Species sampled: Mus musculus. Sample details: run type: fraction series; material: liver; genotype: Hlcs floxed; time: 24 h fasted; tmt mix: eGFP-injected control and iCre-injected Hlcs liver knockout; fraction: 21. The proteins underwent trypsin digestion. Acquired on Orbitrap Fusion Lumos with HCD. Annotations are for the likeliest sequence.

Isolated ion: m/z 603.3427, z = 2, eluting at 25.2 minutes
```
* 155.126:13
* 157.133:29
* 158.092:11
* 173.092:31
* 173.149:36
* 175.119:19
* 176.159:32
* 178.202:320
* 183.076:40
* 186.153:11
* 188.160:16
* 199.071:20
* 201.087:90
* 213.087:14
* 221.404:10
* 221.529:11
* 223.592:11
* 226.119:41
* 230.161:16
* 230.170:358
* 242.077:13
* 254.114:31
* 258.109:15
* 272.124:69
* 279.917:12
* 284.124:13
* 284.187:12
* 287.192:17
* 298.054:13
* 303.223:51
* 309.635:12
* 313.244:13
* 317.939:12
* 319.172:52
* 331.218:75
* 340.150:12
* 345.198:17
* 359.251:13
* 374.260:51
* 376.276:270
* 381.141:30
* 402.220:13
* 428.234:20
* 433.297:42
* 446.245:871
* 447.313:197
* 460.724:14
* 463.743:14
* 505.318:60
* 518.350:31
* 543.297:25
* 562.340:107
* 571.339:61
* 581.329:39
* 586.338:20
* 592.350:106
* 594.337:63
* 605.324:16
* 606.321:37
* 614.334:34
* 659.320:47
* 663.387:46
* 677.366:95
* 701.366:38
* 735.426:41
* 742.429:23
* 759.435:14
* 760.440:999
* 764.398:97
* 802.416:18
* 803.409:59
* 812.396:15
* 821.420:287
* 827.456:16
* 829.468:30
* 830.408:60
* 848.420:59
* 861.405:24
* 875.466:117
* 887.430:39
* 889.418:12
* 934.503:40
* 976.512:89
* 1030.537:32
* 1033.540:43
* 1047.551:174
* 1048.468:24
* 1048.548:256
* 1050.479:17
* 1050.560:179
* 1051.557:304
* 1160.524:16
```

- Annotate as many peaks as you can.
  376.28 = y1+ +K[+229.1629], 505.32 = y2+ +E, 592.35 = y3+ +S, 663.39 = y4+ +A, 760.44 = y5+ +P, 875.47 = y6+ +D, 331.22 = b1+ +[+229.1629]-T, 446.25 = b2+ +D, 543.30 = b3+ +P, 614.33 = b4+ +A, 701.37 = b5+ +S, 830.41 = b6+ +E, 359.25 = y1-NH3+, 742.43 = y5-H2O+, 428.23 = b2-H2O+, 812.40 = b6-H2O+, 303.22 = a1+, 586.34 = a4+, 802.42 = a6+, 594.34 = prec-H2O++, 213.09 = int DP, 284.12 = int DPA, 230.17 = intact tag

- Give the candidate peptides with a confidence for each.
  [+229.1629]-TDPASEK[+229.1629] (99%)